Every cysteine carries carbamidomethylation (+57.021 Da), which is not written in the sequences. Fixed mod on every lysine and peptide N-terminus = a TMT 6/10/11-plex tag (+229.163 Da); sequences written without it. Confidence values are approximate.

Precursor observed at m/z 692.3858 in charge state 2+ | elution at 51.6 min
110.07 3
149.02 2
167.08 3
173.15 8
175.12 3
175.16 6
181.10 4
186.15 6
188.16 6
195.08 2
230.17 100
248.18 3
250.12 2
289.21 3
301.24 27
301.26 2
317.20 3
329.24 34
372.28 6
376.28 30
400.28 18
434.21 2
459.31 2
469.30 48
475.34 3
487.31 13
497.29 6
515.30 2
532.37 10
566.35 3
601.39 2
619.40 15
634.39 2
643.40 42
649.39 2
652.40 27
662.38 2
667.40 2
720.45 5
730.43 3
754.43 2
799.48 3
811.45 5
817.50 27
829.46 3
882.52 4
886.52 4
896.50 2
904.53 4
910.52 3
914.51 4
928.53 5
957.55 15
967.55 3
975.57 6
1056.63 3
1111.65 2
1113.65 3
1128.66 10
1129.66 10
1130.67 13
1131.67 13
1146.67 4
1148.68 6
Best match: VAS[Phospho]PTSGVK
Assignment confidence: confident
Alternatives: none
Elemental formula: C52[13C]8H105N12[15N]2O20P
Theoretical neutral mass: 1382.7576 Da
Bond coverage: 8 of 8
Source protein: Insulin receptor substrate 2 (IRS2, Q9Y4H2)
Location: 1098-1106
Taxon: Homo sapiens
Precursor neutral mass: 1382.757 Da
Order not shown by the fragments: none
Interpreted peaks: whole tag 230.17 | a1 301.24 | b1 329.24 | a2 372.28 | y1 376.28 | b2 400.28 | b3-H3PO4 469.30 | y2 475.34 | y3 532.37 | b4-H3PO4 566.35 | y4-H2O 601.39 | y4 619.40 | precursor-H3PO4 2+ 643.40 | b5-H3PO4 667.40 | y5 720.45 | b6-H3PO4 754.43 | y6-H2O 799.48 | b7-H3PO4 811.45 | y6 817.50 | y7-H3PO4 886.52 | b8-H3PO4 910.52 | y8-H3PO4 957.55

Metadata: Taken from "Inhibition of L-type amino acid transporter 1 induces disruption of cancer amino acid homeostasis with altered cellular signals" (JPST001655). The sample originates from Homo sapiens. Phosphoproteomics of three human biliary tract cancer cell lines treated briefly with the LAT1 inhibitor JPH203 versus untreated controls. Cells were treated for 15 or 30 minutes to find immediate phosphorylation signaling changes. Experimental condition: material: biliary tract cancer cells; strain: KKU-100; time: 15 min; extract: Fe(III)-IMAC phosphopeptide enrichment. The proteins were cleaved with trypsin. Run on Q Exactive.